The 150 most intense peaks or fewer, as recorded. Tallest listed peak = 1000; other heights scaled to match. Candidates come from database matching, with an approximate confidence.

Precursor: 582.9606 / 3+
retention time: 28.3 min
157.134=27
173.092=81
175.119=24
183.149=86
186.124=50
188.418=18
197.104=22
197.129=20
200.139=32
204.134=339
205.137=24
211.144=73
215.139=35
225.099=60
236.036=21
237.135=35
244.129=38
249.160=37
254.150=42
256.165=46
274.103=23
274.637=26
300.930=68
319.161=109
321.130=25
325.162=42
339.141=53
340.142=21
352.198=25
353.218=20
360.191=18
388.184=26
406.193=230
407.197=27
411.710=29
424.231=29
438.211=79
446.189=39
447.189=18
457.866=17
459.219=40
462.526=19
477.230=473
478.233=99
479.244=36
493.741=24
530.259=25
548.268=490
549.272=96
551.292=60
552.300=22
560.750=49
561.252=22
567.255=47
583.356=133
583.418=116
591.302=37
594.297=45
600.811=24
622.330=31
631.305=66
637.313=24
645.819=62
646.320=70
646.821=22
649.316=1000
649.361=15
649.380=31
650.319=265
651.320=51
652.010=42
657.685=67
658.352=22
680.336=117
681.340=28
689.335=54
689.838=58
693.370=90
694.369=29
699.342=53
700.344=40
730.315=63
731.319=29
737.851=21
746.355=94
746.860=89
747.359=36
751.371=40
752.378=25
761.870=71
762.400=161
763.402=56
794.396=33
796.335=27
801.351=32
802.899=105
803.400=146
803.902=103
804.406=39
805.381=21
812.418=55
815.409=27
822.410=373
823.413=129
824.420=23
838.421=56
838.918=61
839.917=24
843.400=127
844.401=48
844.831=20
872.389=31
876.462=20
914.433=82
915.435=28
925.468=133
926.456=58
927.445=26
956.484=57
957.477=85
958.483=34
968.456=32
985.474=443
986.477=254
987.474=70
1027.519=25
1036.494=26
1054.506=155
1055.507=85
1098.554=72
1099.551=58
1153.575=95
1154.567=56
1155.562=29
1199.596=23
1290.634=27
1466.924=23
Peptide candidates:
1) AAINSHVEYITAASDGK, secure, 99%
Modifications: none | Calculated monoisotopic mass: 1745.8584 Da | Bond coverage: 15 of 16 | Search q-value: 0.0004
Fragment ions: TA internal 173.09, y2-H2O 186.12, SH-CO internal 197.10, IT-H2O internal 197.13, y2 204.13, y2+i 205.14, IT internal 215.14, SH internal 225.10, HV internal 237.14, TAA internal 244.13, b3 256.17, ASD internal 274.10, y6^2 274.64, y3 319.16, NSH-H2O internal 321.13, y7^2 325.16, NSH internal 339.14, NSH internal+i 340.14, b4-H2O 352.20, y4-H2O 388.18, y4 406.19, y4+i 407.20, b8^2 411.71, NSHV internal 438.21, y5-H2O 459.22, y5 477.23, y5+i 478.23, y6-H2O 530.26, y6 548.27, y6+i 549.27, b11-H2O^2 591.30, b6 594.30, y7-H2O 631.31, y12^2 645.82, y12^2+i 646.32, y12^2+2i 646.82, y7 649.32, y7+i 650.32, y7+2i 651.32, y13-H2O^2 680.34, y13^2 689.34, y13^2+i 689.84, b7 693.37, b7+i 694.37, y14-NH3^2 737.85, y14^2 746.36, y14^2+i 746.86, y14^2+2i 747.36, y8 762.40, y8+i 763.40, y15^2 802.90, y15^2+i 803.40, y15^2+2i 803.90, y15^2+3i 804.41, b8-NH3 805.38, b8 822.41, b8+i 823.41, b8+2i 824.42, y16^2 838.42, y16^2+i 838.92, y9 925.47, a9 957.48, a9+i 958.48, b9-NH3 968.46, b9 985.47, b9+i 986.48, b9+2i 987.47, y10-H2O 1036.49, y10 1054.51, y10+i 1055.51, b10 1098.55, b10+i 1099.55, y11 1153.58, b11 1199.60, y12 1290.63

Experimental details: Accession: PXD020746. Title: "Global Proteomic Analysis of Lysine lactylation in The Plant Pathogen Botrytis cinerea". Protein digestion was performed with trypsin. These are HCD spectra acquired on Q Exactive HF.